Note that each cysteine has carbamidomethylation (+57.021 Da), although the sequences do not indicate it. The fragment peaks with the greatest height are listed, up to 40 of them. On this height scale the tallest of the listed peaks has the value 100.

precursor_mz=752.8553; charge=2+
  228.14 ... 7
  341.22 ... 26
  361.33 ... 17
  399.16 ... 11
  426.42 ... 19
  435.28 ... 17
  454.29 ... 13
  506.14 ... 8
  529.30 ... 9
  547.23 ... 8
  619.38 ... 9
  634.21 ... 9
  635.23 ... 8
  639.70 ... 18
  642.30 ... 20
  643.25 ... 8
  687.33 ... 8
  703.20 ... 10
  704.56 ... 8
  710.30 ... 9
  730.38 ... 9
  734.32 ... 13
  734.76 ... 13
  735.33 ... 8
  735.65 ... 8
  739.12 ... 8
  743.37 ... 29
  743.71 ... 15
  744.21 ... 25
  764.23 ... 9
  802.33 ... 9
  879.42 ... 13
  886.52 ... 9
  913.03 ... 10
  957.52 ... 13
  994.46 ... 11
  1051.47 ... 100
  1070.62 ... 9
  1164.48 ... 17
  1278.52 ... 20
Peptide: LLNIGDDEEASNSK, 99%
Calculated mass: 1503.7053 Da | Mass error: -6.1 ppm | Intensity explained: 45% | Bonds covered: 6 of 13 | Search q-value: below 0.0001 | Species: Prymnesium parvum | Observed mass: 1503.696 Da | Order taken from the database: D7-A10, S11-K14
Peak annotations:
  228.14 ... 7 = ?
  341.22 ... 26 = b3
  361.33 ... 17 = ?
  399.16 ... 11 = ?
  426.42 ... 19 = a4
  435.28 ... 17 = y4
  454.29 ... 13 = b4
  506.14 ... 8 = ?
  529.30 ... 9 = ?
  547.23 ... 8 = ?
  619.38 ... 9 = ?
  634.21 ... 9 = ?
  635.23 ... 8 = ?
  639.70 ... 18 = ?
  642.30 ... 20 = ?
  643.25 ... 8 = ?
  687.33 ... 8 = y13-H2O++
  703.20 ... 10 = ?
  704.56 ... 8 = ?
  710.30 ... 9 = ?
  730.38 ... 9 = ?
  734.32 ... 13 = ?
  734.76 ... 13 = ?
  735.33 ... 8 = ?
  735.65 ... 8 = ?
  739.12 ... 8 = ?
  743.37 ... 29 = ?
  743.71 ... 15 = precursor-H2O++
  744.21 ... 25 = ?
  764.23 ... 9 = ?
  802.33 ... 9 = ?
  879.42 ... 13 = y8
  886.52 ... 9 = ?
  913.03 ... 10 = ?
  957.52 ... 13 = ?
  994.46 ... 11 = y9
  1051.47 ... 100 = y10
  1070.62 ... 9 = b10
  1164.48 ... 17 = y11
  1278.52 ... 20 = y12

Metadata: The analysed material came from Prymnesium parvum. The sample was digested using trypsin. Instrument and fragmentation method: Orbitrap Fusion, CID. Fragments were measured at unit resolution, so match them within 0.5 m/z.